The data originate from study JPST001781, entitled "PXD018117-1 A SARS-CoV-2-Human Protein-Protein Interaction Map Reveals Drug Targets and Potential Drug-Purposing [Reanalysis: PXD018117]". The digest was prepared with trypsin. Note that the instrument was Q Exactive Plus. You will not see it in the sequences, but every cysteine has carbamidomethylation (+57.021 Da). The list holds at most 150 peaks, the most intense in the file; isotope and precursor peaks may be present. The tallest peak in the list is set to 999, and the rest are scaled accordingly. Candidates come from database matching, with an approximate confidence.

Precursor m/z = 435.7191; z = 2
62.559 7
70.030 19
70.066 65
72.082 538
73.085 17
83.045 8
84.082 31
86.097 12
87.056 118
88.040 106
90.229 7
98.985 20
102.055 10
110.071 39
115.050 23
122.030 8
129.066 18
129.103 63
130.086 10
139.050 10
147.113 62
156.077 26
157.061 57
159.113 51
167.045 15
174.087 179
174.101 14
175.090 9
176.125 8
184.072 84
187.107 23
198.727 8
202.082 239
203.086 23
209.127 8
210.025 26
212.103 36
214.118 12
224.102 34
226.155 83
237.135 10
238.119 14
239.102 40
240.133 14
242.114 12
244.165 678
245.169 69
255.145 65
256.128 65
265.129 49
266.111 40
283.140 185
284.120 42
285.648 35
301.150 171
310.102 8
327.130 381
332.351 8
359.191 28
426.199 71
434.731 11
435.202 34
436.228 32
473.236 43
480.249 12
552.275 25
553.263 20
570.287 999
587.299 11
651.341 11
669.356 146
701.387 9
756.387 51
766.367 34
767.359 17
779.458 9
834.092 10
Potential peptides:
#1 NSVPNDPK 99%
Mods: none | Chemical formula: C36H59N11O14 | Error: -0.7 ppm | Share of listed intensity explained: 83% | Measured neutral mass: 869.424 Da
Ions assigned: 70.07: imm. P, 72.08: imm. V, 73.09: imm. V isotope, 84.08: imm. K-NH3, 87.06: a1, 88.04: imm. D, 129.10: y1-H2O, 130.09: y1-NH3, 147.11: y1, 159.11: SV-CO internal, 174.09: a2, 175.09: a2 isotope, 184.07: b2-H2O, 187.11: SV internal, 202.08: b2, 203.09: b2 isotope, 212.10: PN internal, 226.16: y2-H2O, 244.17: y2, 245.17: y2 isotope, 283.14: b3-H2O, 285.65: y5 2+, 301.15: b3, 327.13: PND internal, 359.19: y3, 426.20: VPND internal, 473.24: y4, 552.28: y5-H2O, 553.26: y5-NH3, 570.29: y5, 651.34: y6-H2O, 669.36: y6, 756.39: y7